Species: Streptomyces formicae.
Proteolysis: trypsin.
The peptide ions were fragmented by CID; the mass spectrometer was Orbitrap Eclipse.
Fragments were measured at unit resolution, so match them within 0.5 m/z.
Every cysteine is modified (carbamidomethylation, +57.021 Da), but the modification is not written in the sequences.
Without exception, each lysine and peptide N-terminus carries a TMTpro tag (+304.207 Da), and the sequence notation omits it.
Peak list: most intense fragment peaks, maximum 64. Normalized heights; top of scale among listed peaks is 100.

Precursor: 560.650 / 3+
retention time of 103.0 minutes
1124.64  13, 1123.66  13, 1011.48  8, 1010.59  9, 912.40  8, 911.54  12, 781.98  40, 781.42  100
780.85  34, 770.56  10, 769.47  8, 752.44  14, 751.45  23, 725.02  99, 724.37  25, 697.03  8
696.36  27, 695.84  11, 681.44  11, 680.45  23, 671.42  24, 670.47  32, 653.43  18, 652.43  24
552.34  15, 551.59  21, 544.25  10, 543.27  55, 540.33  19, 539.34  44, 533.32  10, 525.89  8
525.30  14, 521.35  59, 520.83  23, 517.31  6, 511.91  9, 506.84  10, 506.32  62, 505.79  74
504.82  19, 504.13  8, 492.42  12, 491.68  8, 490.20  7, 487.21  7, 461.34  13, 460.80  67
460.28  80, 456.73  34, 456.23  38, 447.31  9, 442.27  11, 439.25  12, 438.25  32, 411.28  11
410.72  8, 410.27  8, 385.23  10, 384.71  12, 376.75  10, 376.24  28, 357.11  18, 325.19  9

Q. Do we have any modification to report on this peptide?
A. No reportable modification.

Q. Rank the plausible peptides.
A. FVEACVLPGLGLT (99%)

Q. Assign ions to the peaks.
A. 442.27 y5-H2O | 460.28 y5 | 491.68 y10-H2O^2 | 505.79 b6^2 | 652.43 a3 or y7-H2O | 670.47 y7 | 680.45 b3 | 681.44 b3 13C | 695.84 b10^2 | 724.37 b11^2 | 751.45 b4 | 752.44 b4 13C | 769.47 y8 | 781.42 b12^2 | 911.54 b5 | 912.40 b5 13C | 1010.59 b6 | 1123.66 b7

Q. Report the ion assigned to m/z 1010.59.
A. At m/z 1010.59 the ion is b6, which denotes the first 6 residues (FVEACV), charge 1+.